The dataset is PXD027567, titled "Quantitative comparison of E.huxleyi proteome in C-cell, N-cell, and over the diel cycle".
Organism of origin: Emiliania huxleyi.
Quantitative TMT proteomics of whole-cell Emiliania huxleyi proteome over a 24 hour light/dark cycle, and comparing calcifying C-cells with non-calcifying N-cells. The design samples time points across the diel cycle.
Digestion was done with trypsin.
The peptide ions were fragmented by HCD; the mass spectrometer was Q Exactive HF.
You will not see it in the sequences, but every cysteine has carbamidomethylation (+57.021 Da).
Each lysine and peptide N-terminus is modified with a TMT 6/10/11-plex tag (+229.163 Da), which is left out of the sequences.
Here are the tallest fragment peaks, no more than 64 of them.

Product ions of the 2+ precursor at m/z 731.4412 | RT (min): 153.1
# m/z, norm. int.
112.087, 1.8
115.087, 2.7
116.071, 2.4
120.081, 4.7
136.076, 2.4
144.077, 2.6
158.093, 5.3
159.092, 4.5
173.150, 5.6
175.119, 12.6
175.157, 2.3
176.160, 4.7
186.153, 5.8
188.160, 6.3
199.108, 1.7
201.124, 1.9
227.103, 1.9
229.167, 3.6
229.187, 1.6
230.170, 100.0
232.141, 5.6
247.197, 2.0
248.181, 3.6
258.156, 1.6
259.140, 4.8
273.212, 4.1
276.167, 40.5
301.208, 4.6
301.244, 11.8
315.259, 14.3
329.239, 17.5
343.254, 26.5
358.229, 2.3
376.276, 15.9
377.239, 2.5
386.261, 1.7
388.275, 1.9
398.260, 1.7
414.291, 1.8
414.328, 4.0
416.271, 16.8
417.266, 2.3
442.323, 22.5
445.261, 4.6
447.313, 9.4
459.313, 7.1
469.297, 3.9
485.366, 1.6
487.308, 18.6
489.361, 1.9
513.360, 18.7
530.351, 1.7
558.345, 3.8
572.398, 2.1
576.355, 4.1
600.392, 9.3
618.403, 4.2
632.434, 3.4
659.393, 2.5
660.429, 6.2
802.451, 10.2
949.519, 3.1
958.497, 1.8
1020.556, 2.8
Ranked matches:
1) LVAFPEEAK	0.99
Modifications: only the fixed ones
Elemental formula: C63[13C]8H114N12[15N]2O18
Error: +2.3 ppm
Share of listed intensity explained: 50%
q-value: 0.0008
Neutral mass: 1460.868 Da
Residues the ladder does not order: P5-E6
Ion assignments: 120.081: imm F; 230.170: tag ion; 315.259: a1; 343.254: b1; 376.276: y1; 414.328: a2; 442.323: b2; 447.313: y2; 485.366: a3; 513.360: b3; 558.345: y3-H2O; 576.355: y3; 632.434: a4; 660.429: b4; 802.451: y5; 949.519: y6; 1020.556: y7